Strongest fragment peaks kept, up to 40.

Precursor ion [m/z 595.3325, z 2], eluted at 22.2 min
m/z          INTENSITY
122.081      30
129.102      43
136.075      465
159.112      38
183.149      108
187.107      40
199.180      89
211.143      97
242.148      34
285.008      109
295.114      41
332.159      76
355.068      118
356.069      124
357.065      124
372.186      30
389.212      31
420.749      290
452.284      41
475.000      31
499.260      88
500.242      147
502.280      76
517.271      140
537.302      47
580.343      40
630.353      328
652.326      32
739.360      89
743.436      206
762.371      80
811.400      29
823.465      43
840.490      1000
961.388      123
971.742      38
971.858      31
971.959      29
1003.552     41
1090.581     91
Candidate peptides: {"VSYPIIQQNK": "99%"}
Modified residues: none
Calculated monoisotopic mass: 1188.6503 Da
Mass error: +0.1 ppm
Bonds covered: 7 of 9
Protein: Uncharacterized protein (SS50377_15706, V6LJ77)
Position in protein: 591-600
Organism: Spironucleus salmonicida
Stretches of unproven order: Q8-K10
Labelled peaks: 129.10 is y1-H2O+; 136.08 is immonium Y; 159.11 is a2+; 183.15 is PI-CO internal; 187.11 is b2+; 211.14 is PI internal; 242.15 is IQ internal; 332.16 is b3-H2O+; 372.19 is y3-NH3+; 389.21 is y3+; 420.75 is y7++; 452.28 is PIIQ internal; 499.26 is y4-H2O+; 500.24 is y4-NH3+; 502.28 is y8++; 517.27 is y4+; 580.34 is PIIQQ internal; 630.35 is y5+; 743.44 is y6+; 823.47 is y7-NH3+; 840.49 is y7+; 1003.55 is y8+; 1090.58 is y9+

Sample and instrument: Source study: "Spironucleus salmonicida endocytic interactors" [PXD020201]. organism=Spironucleus salmonicida. Recorded for this sample: extract: native anti-HA co-immunoprecipitation eluate. Proteolysis: trypsin. The spectra were recorded on Orbitrap Fusion Lumos.